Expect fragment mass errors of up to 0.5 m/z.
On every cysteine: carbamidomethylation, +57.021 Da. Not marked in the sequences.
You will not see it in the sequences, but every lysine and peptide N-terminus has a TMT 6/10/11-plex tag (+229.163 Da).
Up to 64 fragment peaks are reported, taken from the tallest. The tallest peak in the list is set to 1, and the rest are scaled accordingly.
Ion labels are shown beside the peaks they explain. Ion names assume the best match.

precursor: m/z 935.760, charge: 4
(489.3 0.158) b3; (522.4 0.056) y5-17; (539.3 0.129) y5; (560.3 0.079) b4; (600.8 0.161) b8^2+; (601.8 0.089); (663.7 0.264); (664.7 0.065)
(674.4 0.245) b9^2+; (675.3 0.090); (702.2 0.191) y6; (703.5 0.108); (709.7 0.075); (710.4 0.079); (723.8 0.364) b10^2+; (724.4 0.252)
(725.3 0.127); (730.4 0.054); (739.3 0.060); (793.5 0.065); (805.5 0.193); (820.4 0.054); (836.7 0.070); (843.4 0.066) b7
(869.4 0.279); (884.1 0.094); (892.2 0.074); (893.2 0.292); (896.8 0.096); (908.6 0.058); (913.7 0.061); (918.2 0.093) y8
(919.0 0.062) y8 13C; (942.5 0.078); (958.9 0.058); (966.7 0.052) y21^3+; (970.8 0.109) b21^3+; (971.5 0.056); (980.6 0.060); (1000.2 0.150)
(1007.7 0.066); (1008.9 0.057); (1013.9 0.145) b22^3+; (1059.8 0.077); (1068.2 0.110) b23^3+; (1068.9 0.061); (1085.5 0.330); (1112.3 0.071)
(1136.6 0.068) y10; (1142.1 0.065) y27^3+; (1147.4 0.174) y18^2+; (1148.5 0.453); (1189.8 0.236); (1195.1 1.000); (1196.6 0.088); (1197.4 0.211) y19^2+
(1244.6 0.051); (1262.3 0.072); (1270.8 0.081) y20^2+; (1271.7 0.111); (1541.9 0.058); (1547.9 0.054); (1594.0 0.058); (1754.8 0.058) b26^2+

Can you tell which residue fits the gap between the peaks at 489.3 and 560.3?
gap=71.0; residue=alanine (A); residue mass=71.0

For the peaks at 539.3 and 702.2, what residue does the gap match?
The two peaks differ by 162.9; this matches tyrosine (Y), residue mass 163.1.

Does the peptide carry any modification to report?
No reportable modification.

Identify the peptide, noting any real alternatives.
SGDAALVKFVPSKPMCVEAFSEYPPLGR (confidence 99%)